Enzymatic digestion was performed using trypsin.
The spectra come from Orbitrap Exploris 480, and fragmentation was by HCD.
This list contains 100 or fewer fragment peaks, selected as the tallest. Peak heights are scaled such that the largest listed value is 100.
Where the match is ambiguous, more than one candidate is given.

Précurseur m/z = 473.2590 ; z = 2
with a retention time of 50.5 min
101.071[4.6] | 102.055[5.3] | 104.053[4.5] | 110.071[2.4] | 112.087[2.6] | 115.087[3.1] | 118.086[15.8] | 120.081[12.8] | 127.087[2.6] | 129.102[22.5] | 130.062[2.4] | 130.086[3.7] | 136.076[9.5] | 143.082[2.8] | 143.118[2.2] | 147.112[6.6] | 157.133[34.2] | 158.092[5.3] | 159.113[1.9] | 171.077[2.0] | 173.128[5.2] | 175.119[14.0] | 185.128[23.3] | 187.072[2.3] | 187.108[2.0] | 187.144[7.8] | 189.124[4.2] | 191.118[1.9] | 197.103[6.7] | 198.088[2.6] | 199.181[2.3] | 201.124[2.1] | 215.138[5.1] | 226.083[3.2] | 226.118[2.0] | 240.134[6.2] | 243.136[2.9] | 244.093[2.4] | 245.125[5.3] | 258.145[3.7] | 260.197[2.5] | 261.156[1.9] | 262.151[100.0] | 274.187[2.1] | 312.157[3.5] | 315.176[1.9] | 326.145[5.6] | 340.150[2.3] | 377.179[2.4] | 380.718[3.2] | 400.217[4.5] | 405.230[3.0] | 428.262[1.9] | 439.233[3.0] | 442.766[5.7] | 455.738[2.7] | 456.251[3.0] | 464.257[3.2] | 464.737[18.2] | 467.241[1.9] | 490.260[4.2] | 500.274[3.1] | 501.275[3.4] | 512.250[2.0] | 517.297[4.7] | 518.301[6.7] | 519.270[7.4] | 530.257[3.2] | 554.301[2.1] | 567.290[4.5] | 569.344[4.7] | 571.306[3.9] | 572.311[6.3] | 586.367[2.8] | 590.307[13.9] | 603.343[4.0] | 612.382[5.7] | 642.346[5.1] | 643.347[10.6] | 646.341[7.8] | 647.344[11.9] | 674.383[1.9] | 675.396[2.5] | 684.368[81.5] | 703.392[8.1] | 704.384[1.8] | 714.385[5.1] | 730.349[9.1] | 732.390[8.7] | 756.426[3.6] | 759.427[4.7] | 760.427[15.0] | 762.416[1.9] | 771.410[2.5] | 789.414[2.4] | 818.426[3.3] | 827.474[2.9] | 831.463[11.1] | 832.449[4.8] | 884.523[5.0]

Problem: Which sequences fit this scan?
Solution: GREILDSR
Match probability: 0.99

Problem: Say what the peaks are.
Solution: 102.055 (Imm-E) | 112.087 (Imm-R-NH3) | 158.092 (y1-NH3) | 175.119 (y1) | 197.103 (b2-NH3) | 245.125 (y2-NH3) | 262.151 (y2) | 315.176 (a3) | 326.145 (b3-NH3) | 377.179 (y3) | 428.262 (a4) | 439.233 (b4-NH3) | 456.251 (b4) | 464.257 (p-H2O^2+) | 464.737 (p-NH3^2+) | 490.260 (y4) | 569.344 (b5) | 603.343 (y5) | 684.368 (b6) | 714.385 (y6-H2O) | 732.390 (y6) | 771.410 (b7)

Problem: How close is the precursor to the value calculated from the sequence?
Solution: m/z calculated: 473.2592. Resulting error: -0.5 ppm.